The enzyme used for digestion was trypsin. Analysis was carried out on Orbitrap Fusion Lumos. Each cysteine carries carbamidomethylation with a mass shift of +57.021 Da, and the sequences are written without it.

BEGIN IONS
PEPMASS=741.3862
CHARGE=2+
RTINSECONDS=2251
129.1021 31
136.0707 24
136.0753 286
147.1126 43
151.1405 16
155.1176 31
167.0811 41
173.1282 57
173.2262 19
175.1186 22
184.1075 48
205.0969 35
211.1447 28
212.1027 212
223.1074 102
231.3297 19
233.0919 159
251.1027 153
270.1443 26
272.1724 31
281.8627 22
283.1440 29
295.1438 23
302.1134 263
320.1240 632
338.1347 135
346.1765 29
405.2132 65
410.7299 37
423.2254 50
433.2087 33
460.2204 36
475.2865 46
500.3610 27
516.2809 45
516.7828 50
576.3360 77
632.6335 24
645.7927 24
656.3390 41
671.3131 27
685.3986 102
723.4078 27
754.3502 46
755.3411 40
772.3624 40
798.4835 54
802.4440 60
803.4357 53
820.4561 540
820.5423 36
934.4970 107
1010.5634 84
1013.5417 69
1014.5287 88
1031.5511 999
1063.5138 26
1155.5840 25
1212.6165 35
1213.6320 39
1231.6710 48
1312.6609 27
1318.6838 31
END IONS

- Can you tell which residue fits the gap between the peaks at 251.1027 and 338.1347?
  The distance between the peaks is 87.0320, which fits the residue mass of serine (S), 87.0320.

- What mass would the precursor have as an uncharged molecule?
  1480.758 Da, from (m/z − 1.00728) × 2.

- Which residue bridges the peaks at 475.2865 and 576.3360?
  A gap of 101.0495 fits threonine (T), residue mass 101.0477.

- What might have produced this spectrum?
  YSSLPNPFTNTIK
How sure: 99%

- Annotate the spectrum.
  147.1126,y1+
475.2865,y4+
576.3360,y5+
723.4078,y6+
820.4561,y7+
410.7299,y7++
934.4970,y8+
1031.5511,y9+
516.2809,y9++
1231.6710,y11+
251.1027,b2+
338.1347,b3+
129.1021,y1-H2O+
802.4440,y7-H2O+
803.4357,y7-NH3+
1013.5417,y9-H2O+
1014.5287,y9-NH3+
233.0919,b2-H2O+
320.1240,b3-H2O+
433.2087,b4-H2O+
223.1074,a2+
184.1075,internal-PN-CO
211.1447,internal-LP
212.1027,internal-PN
346.1765,internal-PFT
460.2204,internal-NPFT
671.3131,internal-PNPFTN
136.0753,imm(Y)
516.7828,y9++ iso1